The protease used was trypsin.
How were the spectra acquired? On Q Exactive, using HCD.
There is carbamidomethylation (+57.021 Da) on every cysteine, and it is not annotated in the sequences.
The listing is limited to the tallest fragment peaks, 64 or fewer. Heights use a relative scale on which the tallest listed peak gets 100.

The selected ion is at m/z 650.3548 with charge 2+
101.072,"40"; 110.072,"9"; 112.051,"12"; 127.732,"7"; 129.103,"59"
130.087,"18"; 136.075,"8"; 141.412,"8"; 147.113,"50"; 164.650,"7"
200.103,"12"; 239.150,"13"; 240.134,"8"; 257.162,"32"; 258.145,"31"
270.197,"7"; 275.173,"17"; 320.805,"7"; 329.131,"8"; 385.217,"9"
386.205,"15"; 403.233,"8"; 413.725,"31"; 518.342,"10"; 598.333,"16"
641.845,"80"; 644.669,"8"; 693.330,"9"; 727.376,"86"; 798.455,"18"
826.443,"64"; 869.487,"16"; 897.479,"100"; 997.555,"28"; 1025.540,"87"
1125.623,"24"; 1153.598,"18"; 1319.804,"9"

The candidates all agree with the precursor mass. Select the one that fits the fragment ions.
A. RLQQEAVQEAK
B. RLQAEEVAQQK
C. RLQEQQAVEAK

Best fit: B

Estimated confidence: secure, 99%
Peaks accounted for: 147.113: y1, 275.173: y2, 403.233: y3, 270.197: b2, 598.333: b5, 727.376: b6, 826.443: b7, 413.725: b7^2, 897.479: b8, 1025.540: b9, 1153.598: b10, 129.103: y1-18, 130.087: y1-17, 257.162: y2-18, 258.145: y2-17, 386.205: y3-17, 798.455: a7, 869.487: a8, 641.845: precursor-17^2, 200.103: QA internal, 101.072: immonium Q